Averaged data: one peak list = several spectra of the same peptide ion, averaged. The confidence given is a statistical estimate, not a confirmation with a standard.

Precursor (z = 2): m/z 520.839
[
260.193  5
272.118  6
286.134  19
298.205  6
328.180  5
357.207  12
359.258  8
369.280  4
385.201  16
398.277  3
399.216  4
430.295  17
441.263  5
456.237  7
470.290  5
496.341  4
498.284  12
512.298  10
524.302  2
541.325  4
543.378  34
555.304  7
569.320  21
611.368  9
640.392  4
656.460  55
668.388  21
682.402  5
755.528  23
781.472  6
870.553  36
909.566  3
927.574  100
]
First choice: IGDVIIAVIK, very high
Share of listed intensity explained: 81%; Bonds covered: 8 of 9; Source protein: Large ribosomal subunit protein uL14c (rpl14, P08529); Protein positions: 36-45; Order not shown by the fragments: I9-K10
Ion assignments:
y9 927.574
y6 656.460
y8 870.553
y5 543.378
y7 755.528
b3 286.134
y4 430.295
b4 385.201
a4 357.207
b5 498.284
b6 611.368
y3 359.258
int IIA 298.205
int GDV 272.118
b8 781.472
int DVII 441.263
y2 260.193
b7 682.402
a5 470.290
int DVI 328.180
y9-H2O 909.566

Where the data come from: Source species: Zea mays. Precursor fragmentation: CID.